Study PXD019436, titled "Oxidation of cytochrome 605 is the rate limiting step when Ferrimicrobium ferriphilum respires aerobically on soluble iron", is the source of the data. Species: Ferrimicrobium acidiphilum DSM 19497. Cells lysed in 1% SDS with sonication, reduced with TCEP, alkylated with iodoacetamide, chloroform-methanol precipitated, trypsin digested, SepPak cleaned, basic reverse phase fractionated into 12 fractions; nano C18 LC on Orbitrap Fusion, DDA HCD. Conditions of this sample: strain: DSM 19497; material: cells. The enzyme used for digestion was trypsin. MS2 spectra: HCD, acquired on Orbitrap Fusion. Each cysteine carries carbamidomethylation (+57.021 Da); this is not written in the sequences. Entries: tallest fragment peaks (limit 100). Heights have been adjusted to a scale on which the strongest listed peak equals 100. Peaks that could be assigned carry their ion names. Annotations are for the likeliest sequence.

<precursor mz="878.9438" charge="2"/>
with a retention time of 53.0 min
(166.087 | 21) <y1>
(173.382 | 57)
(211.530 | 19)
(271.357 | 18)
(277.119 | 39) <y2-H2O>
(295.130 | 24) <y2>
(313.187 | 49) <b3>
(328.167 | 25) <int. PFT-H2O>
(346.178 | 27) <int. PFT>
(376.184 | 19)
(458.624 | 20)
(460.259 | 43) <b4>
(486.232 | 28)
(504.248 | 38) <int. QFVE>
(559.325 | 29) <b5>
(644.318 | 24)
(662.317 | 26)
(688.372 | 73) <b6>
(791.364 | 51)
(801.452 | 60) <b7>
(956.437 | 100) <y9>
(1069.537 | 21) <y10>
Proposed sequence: LAQFVELPFTSASAEF
Estimated probability: 90%
PTMs: none | Molecular formula: C83H121N17O25 | Theoretical neutral mass: 1755.8720 Da | Precursor mass error: +0.6 ppm | Species: Ferrimicrobium acidiphilum | Observed mass: 1755.873 Da | Specificity: one end was not made by the enzyme | Stretches of unproven order: L1-Q3, P8-A14